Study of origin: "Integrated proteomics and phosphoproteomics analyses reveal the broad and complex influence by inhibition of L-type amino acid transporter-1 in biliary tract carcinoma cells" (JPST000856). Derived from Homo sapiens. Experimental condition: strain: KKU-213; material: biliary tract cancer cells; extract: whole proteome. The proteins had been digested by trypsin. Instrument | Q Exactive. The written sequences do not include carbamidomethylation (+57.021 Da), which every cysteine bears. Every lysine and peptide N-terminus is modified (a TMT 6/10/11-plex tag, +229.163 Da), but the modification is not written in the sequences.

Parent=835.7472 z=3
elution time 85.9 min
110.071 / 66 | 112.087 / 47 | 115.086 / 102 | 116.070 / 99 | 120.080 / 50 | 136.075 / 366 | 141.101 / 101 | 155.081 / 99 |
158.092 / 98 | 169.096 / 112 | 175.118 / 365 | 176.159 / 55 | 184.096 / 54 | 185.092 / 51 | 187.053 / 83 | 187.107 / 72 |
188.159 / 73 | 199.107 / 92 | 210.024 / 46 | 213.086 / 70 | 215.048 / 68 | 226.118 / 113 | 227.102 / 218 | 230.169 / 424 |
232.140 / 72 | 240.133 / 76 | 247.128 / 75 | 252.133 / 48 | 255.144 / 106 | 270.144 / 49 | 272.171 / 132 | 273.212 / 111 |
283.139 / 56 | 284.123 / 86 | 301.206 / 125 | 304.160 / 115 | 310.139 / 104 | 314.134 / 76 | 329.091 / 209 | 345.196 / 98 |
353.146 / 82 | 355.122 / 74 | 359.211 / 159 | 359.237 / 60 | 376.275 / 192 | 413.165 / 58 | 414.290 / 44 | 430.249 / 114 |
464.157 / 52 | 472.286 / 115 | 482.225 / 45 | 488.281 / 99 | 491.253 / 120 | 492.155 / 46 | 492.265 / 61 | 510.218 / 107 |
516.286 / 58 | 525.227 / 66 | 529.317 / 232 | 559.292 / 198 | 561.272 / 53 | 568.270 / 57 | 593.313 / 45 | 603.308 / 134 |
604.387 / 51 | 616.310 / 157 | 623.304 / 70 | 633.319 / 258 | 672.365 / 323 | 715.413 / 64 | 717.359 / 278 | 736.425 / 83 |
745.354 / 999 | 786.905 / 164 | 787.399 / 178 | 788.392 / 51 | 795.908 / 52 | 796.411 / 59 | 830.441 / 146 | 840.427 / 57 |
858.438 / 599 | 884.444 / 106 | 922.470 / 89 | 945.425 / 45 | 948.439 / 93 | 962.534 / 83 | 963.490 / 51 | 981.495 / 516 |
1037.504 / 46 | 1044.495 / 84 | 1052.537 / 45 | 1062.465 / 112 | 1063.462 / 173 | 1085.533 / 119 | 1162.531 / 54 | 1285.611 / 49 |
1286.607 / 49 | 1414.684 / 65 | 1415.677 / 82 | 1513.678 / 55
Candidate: EAEGELPESGGPAAPPDAELSPR
Match probability: 99%
Close rivals: none close
Calculated monoisotopic mass: 2504.2234 Da
Matched intensity: 51%
Bond coverage: 15 of 22
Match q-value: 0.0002
Species: Homo sapiens
Residues whose order the peaks leave open: P7-G11, P12-A13, A18-E19, L20-S21
Assignments: 175.118 -> y_1 | 272.171 -> y_2 | 472.286 -> y_4 | 672.365 -> y_6 | 787.399 -> y_7 | 884.444 -> y_8 | 981.495 -> y_9 | 491.253 -> y_9++ | 1052.537 -> y_10 | 359.211 -> b_1 | 430.249 -> b_2 | 559.292 -> b_3 | 616.310 -> b_4 | 745.354 -> b_5 | 858.438 -> b_6 | 1285.611 -> b_11 | 158.092 -> y_1-NH3 | 255.144 -> y_2-NH3 | 963.490 -> y_9-H2O | 840.427 -> b_6-H2O | 717.359 -> a_5 | 830.441 -> a_6 | 226.118 -> int GPA | 240.133 -> int PAA | 283.139 -> int GGPA | 284.123 -> int PDA | 310.139 -> int PPD | 314.134 -> int PES | 413.165 -> int PDAE | 510.218 -> int PPDAE | 525.227 -> int PESGGP | 623.304 -> int PPDAEL | 112.087 -> Imm-R-NH3 | 230.169 -> tag ion | 1286.607 -> b_11 13C